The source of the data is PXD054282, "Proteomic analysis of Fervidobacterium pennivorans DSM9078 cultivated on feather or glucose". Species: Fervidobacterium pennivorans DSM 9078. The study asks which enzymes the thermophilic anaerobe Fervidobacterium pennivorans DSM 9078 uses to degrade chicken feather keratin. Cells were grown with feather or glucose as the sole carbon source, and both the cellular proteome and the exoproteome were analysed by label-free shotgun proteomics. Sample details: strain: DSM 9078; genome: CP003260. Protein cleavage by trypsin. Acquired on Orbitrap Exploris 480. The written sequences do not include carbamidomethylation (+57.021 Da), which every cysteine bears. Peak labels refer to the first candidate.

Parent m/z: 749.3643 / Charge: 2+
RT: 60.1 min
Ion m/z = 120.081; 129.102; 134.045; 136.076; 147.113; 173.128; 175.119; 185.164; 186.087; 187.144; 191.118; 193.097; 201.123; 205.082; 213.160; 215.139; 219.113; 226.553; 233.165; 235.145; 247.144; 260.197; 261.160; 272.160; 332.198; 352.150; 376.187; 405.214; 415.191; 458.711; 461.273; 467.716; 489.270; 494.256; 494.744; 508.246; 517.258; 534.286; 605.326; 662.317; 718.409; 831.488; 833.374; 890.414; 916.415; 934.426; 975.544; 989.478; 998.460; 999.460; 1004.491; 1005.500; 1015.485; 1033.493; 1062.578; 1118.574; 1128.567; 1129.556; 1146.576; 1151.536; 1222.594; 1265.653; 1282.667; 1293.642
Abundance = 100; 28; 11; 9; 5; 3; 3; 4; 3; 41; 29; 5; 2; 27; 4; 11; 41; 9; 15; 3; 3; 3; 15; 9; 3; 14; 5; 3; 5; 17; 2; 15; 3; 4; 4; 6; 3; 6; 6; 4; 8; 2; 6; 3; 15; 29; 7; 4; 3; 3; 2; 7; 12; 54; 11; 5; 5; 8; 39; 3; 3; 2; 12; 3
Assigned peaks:
y_1+ 134.045
y_2+ 205.082
y_3+ 352.150
b_3+ 405.214
b_5+ 662.317
b_7+ 833.374
b_8+ 934.426
b_8++ 467.716
b_9+ 1033.493
b_10+ 1146.576
b_11+ 1293.642
b_8-H2O+ 916.415
b_8-H2O++ 458.711
b_9-H2O+ 1015.485
b_9-H2O++ 508.246
b_10-H2O+ 1128.567
b_10-NH3+ 1129.556
a_9+ 1005.500
a_11+ 1265.653
TV-CO internal 173.128
VI-CO internal 185.164
QG internal 186.087
FA-CO internal 191.118
TV internal 201.123
VI internal 213.160
FA internal 219.113
IF-CO internal 233.165
IF internal 261.160
IFA internal 332.198
TVIF internal 461.273
immonium F 120.081
Matches:
* KFEEQGNTVIFAD [confident]
Mods: none | Bonds covered: 8 of 12 | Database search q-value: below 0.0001 | Protein match: Polymerase/histidinol phosphatase N-terminal domain-containing protein (Ferpe_0423, H9UAM0) | Position in protein: 472-484 | Species: Fervidobacterium pennivorans